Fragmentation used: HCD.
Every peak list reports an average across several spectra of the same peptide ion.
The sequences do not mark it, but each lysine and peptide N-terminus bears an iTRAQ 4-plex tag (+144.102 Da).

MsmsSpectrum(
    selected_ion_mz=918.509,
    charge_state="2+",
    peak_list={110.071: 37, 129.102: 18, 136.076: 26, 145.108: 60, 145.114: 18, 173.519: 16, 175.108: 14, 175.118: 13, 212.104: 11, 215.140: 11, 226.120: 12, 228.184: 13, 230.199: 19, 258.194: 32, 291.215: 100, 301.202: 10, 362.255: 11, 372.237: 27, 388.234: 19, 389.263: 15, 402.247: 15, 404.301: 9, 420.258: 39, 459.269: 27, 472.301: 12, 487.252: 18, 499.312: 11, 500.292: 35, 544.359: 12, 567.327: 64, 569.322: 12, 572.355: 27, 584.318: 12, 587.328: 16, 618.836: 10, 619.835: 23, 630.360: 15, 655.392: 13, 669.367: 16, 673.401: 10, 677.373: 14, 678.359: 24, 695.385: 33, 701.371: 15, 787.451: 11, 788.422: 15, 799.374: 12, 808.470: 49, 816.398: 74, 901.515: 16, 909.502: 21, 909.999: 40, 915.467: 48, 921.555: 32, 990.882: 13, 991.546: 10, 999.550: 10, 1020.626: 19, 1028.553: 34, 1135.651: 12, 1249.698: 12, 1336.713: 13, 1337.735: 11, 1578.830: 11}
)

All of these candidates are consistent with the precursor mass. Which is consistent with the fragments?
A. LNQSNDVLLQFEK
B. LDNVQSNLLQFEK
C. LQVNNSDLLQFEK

A, i.e. LNQSNDVLLQFEK.

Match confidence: 99%
Fragment assignments: whole tag (145.108), a1 (230.199), b1 (258.194), y1 (291.215), b2 (372.237), y2-H2O (402.247), y2 (420.258), a3 (472.301), b3 (500.292), y3 (567.327), b4-H2O (569.322), b4 (587.328), y4-H2O (677.373), y4-NH3 (678.359), y4 (695.385), b5 (701.371), b6-NH3 (799.374), y5 (808.470), b6 (816.398), p-H2O(2+) (909.502), p-NH3(2+) (909.999), b7 (915.467), y6 (921.555), y7 (1020.626), b8 (1028.553), y8 (1135.651), y9 (1249.698), y12 (1578.830)